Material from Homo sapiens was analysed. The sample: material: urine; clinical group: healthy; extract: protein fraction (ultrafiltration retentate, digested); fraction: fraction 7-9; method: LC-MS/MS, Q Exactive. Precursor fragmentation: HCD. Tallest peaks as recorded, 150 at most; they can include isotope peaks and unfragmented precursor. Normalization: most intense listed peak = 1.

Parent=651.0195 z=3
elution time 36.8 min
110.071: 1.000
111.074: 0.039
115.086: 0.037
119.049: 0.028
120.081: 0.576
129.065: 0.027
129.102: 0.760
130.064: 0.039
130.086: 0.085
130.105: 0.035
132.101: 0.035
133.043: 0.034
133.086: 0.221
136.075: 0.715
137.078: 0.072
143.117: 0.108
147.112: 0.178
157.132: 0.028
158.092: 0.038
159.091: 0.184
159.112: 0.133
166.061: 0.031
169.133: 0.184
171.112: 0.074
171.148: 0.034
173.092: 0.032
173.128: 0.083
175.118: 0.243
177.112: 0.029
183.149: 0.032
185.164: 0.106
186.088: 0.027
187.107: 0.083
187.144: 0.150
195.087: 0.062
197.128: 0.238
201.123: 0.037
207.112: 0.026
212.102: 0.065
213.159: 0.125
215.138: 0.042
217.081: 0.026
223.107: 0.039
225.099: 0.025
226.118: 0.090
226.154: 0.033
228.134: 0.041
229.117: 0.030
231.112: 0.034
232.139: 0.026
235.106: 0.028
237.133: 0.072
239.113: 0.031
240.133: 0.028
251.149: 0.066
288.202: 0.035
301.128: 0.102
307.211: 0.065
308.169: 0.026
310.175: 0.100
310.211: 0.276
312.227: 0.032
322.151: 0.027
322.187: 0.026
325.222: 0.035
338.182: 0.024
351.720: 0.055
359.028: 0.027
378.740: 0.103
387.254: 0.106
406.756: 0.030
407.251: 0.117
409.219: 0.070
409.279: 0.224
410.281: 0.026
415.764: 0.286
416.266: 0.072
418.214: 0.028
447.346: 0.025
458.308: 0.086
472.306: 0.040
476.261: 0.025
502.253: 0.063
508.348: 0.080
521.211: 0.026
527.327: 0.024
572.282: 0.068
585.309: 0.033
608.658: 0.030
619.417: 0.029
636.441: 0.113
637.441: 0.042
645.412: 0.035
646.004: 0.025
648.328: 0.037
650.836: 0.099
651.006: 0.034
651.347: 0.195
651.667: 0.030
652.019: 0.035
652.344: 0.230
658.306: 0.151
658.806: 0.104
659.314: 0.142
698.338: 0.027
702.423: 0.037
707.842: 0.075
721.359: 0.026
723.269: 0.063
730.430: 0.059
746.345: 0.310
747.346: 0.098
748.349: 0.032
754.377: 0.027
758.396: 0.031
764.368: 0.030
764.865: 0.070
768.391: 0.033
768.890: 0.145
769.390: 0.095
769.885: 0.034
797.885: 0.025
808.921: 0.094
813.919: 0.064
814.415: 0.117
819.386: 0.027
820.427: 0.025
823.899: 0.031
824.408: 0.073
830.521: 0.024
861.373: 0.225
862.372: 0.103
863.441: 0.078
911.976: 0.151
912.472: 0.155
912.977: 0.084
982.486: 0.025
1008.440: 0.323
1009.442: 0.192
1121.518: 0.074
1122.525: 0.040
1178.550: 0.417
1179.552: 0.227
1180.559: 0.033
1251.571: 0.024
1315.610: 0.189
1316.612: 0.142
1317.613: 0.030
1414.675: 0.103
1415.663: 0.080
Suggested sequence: KPVIVVHGLFDSSYSFR
Estimated probability: 0.99
Lower-ranked matches: n/a
Modified residues: none
Chemical formula: C92H139N23O24
Explained intensity: 63%
Measured neutral mass: 1950.037 Da
Assigned peaks:
ion	m/z
immonium H	110.071
immonium H 13C	111.074
immonium F	120.081
immonium Y	136.075
immonium Y 13C	137.078
int(GL-CO)	143.117
y1-NH3	158.092
int(PV-CO)	169.133
int(GL)	171.112
y1	175.118
int(VI-CO)	185.164
int(HG)	195.087
int(PV)	197.128
int(SF-CO)	207.112
int(VI)	213.159
b2	226.154
int(SF)	235.106
int(VH)	237.133
b3-H2O	307.211
int(HGL)	308.169
b6-NH3++	310.211
int(VIV)	312.227
y2	322.187
b3	325.222
b7-NH3++	378.740
b7++	387.254
b8-H2O++	406.756
b8-NH3++	407.251
y3	409.219
int(PVIV)	409.279
int(PVIV) 13C	410.281
b8++	415.764
b8++ 13C	416.266
b9++	472.306
int(PVIVV)	508.348
y4	572.282
b6-NH3	619.417
b6	636.441
b6 13C	637.441
y11++	658.306
y11++ 13C	658.806
y11++ 13C2	659.314
y12++	707.842
y6	746.345
y6 13C	747.346
y6 13C2	748.349
y14++	813.919
y14++ 13C	814.415
b8	830.521
y7	861.373
y7 13C	862.372
y15++	863.441
y16++	911.976
y16++ 13C	912.472
y16++ 13C2	912.977
y8	1008.440
y8 13C	1009.442
y9	1121.518
y9 13C	1122.525
y10	1178.550
y10 13C	1179.552
y10 13C2	1180.559
y11	1315.610
y11 13C	1316.612
y11 13C2	1317.613
y12	1414.675